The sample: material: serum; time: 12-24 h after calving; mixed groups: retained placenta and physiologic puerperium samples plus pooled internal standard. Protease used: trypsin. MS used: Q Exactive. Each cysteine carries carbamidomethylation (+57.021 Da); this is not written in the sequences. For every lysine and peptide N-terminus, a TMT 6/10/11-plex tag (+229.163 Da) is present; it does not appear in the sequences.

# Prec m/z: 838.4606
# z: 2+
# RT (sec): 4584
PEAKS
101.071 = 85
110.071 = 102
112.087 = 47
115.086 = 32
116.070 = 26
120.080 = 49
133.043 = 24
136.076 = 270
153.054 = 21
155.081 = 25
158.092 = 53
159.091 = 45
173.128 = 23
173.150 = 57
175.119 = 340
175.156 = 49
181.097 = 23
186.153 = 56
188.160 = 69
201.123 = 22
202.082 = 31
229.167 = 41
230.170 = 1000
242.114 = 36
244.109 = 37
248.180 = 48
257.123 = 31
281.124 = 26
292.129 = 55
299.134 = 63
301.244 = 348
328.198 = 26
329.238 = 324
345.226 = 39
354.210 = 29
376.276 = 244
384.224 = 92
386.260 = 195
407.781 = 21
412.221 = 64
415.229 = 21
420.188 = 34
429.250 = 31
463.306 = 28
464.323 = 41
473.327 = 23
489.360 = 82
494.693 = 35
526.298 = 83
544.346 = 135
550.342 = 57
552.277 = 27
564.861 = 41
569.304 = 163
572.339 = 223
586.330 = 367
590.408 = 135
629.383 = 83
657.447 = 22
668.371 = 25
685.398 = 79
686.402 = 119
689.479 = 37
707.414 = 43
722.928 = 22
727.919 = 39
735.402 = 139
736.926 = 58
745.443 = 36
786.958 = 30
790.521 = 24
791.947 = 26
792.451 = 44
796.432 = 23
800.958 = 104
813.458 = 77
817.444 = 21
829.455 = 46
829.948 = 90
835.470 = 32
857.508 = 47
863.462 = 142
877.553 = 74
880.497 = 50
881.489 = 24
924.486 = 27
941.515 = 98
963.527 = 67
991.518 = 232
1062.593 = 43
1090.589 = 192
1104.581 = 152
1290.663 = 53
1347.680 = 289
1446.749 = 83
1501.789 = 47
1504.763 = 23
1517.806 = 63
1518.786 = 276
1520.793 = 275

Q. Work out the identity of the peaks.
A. 101.071: immonium Q | 112.087: immonium R-NH3 | 136.076: immonium Y | 155.081: int. PG | 158.092: y1-NH3 | 159.091: immonium W | 175.119: y1 | 202.082: int. GSG | 230.170: cleaved tag | 242.114: int. PGS | 244.109: int. GW | 257.123: int. QQ | 292.129: int. YQ | 299.134: int. PGSG | 301.244: a1 | 328.198: y3-NH3 | 329.238: b1 | 345.226: y3 | 386.260: b2 | 412.221: int. PGSGL | 415.229: y4-NH3 | 420.188: int. YQQ | 544.346: a3 | 569.304: y6-NH3 | 572.339: b3 | 586.330: y6 | 668.371: y7-NH3 | 685.398: y7 | 735.402: b4 | 796.432: y8-NH3 | 813.458: y8 | 829.455: parent-H2O++ | 829.948: parent-NH3++ | 835.470: a5 | 863.462: b5 | 924.486: y9-NH3 | 941.515: y9 | 963.527: a6 | 991.518: b6 | 1062.593: a7 | 1090.589: b7 | 1104.581: y10 | 1290.663: y11 | 1347.680: y12 | 1501.789: b12

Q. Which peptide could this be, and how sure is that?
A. {"VGWYQQVPGSGLR": "near certain"}